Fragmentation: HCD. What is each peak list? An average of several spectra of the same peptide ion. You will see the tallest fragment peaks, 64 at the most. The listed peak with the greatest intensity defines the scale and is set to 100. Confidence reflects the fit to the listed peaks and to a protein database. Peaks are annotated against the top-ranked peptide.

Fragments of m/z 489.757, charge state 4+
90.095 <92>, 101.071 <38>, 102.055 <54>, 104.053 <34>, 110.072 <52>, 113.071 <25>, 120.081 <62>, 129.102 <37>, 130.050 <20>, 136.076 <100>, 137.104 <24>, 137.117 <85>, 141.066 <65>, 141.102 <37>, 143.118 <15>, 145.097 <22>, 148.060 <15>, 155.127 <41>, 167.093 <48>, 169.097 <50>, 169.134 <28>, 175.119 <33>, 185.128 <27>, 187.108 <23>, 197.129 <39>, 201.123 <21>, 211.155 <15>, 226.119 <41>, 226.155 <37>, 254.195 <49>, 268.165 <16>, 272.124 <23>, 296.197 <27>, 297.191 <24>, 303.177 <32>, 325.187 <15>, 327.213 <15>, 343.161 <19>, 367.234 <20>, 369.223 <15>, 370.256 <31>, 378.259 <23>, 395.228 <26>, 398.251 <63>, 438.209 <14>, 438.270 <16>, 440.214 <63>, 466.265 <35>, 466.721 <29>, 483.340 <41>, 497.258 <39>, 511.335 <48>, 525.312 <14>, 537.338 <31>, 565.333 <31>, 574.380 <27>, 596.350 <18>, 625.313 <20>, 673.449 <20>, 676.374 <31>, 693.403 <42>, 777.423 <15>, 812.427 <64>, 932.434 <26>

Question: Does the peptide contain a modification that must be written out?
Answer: Yes. Modification entry: carbamidomethylation on H15.

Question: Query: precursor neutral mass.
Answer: Multiplying (m/z − 1.00728) by 4 gives a neutral mass of 1954.999 Da.

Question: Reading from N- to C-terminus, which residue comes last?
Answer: That is arginine (R).

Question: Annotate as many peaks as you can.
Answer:
imm Q	101.071
imm E	102.055
imm H	110.072
b2-NH3++	120.081
imm Y	136.076
y1+	175.119
internal GDV	272.124
y3+	303.177
b3+	327.213
a4+	370.256
b4+	398.251
y7++	438.209
y8++	466.721
a5+	483.340
y4+	497.258
b5+	511.335
y5+	625.313
b8+	812.427
y8+	932.434

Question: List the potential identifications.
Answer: RVAALEGDVLGSYQH[Carbamidomethyl]GAR [0.99]